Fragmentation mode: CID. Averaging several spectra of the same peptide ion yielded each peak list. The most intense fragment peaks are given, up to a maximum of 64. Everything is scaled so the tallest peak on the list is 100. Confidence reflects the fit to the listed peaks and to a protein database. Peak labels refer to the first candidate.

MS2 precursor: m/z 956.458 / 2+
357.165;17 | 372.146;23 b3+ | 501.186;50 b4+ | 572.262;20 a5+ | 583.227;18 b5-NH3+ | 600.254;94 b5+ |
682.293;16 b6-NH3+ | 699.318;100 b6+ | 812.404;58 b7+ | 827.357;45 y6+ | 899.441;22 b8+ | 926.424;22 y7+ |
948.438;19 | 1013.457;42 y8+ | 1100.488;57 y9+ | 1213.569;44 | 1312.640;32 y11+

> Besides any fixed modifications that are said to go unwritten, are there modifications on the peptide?
No, nothing to report.

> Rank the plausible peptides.
DQQEVVLSSVQDDFFR
Certainty: 0.98

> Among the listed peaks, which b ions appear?
b3, b4, b5, b6, b7 and b8.

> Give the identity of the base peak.
The peak at m/z 699.318 is assigned to b6+, which represents the first 6 residues (DQQEVV), charge 1+.

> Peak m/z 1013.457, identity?
The peak at m/z 1013.457 is assigned to y8+, which represents the last 8 residues (SVQDDFFR), charge 1+.